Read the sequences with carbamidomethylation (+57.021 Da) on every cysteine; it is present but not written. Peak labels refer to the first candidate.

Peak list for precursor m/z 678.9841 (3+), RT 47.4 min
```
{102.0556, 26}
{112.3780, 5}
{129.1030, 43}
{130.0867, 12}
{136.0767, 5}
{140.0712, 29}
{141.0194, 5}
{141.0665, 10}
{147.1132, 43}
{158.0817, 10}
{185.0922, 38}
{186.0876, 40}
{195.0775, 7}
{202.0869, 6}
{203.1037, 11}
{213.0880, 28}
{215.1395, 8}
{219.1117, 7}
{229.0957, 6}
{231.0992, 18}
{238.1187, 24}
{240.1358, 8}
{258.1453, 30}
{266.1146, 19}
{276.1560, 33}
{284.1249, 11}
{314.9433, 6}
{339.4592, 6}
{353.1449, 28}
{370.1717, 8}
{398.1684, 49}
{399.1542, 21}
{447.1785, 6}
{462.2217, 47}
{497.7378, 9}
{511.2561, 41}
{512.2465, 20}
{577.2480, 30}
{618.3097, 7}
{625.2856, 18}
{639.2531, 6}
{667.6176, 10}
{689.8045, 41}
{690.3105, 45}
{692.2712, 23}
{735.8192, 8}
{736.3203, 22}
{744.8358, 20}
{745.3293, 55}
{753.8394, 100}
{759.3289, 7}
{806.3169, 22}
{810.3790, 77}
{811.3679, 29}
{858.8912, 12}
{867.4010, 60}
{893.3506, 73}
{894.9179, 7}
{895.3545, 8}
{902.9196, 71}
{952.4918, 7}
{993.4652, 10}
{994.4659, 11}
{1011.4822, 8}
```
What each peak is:
147.11  y(1)+
276.16  y(2)+
203.10  y(3)++
462.22  y(4)+
577.25  y(5)+
692.27  y(6)+
806.32  y(7)+
893.35  y(8)+
447.18  y(8)++
625.29  y(11)++
689.80  y(12)++
753.84  y(13)++
810.38  y(14)++
867.40  y(15)++
902.92  y(16)++
231.10  b(2)+
129.10  y(1)-H2O+
130.09  y(1)-NH3+
258.15  y(2)-H2O+
744.84  y(13)-H2O++
745.33  y(13)-NH3++
858.89  y(15)-NH3++
213.09  b(2)-H2O+
284.12  b(3)-H2O+
398.17  b(4)-H2O+
399.15  b(4)-NH3+
511.26  b(5)-H2O+
1011.48  b(9)-H2O+
102.06  a(1)+
186.09  int AN
690.31  y(12)++ isotope
First choice: ETANLQERSISNDDGEEK (0.99)
Share of listed intensity explained: 74% | Backbone bonds with an ion: 14 of 17 | From protein: Biorientation of chromosomes in cell division protein 1-like 1 (BOD1L1, Q8NFC6)

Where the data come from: The sample originates from Homo sapiens. Sample details: method: Q Exactive, LC-MS/MS. Enzyme used for proteolysis: trypsin. Peptide fragmentation: HCD.